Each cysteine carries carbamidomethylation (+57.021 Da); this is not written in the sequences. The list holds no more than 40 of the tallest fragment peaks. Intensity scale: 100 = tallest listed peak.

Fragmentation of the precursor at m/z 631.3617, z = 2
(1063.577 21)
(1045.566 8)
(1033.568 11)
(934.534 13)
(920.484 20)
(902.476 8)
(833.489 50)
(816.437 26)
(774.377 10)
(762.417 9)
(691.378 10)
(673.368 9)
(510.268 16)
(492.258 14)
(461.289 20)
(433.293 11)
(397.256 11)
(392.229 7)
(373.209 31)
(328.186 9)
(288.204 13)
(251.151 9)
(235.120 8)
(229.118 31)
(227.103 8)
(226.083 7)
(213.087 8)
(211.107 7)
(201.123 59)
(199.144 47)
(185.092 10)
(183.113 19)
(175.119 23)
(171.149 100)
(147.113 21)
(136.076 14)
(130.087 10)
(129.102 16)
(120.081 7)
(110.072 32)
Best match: VVETPLLHPEK (confidence 99%)
PTMs: none; Formula: C58H96N14O17; Monoisotopic mass: 1260.7078 Da; Error: +0.8 ppm; Share of listed intensity explained: 69%; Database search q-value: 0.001; Measured neutral mass: 1260.709 Da; Termini: one end was not made by the enzyme
Interpreted peaks:
(1063.577 21) <y9>
(1045.566 8) <y9-H2O>
(1033.568 11) <unassigned>
(934.534 13) <y8>
(920.484 20) <unassigned>
(902.476 8) <unassigned>
(833.489 50) <y7>
(816.437 26) <unassigned>
(774.377 10) <unassigned>
(762.417 9) <unassigned>
(691.378 10) <unassigned>
(673.368 9) <unassigned>
(510.268 16) <y4>
(492.258 14) <y4-H2O>
(461.289 20) <internal PLLH>
(433.293 11) <unassigned>
(397.256 11) <unassigned>
(392.229 7) <unassigned>
(373.209 31) <y3>
(328.186 9) <b3>
(288.204 13) <unassigned>
(251.151 9) <internal LH>
(235.120 8) <internal HP>
(229.118 31) <internal VE>
(227.103 8) <internal PE>
(226.083 7) <unassigned>
(213.087 8) <unassigned>
(211.107 7) <internal VE-H2O>
(201.123 59) <internal VE-CO>
(199.144 47) <b2>
(185.092 10) <unassigned>
(183.113 19) <unassigned>
(175.119 23) <unassigned>
(171.149 100) <a2>
(147.113 21) <y1>
(136.076 14) <unassigned>
(130.087 10) <y1-NH3>
(129.102 16) <y1-H2O>
(120.081 7) <unassigned>
(110.072 32) <imm(H)>

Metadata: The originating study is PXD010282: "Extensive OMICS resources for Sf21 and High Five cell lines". Organisms in this study: Spodoptera frugiperda and Trichoplusia ni. Digested with trypsin. These are deconvoluted peaks, so an ion of higher charge, the precursor included, can appear at its 1+ m/z.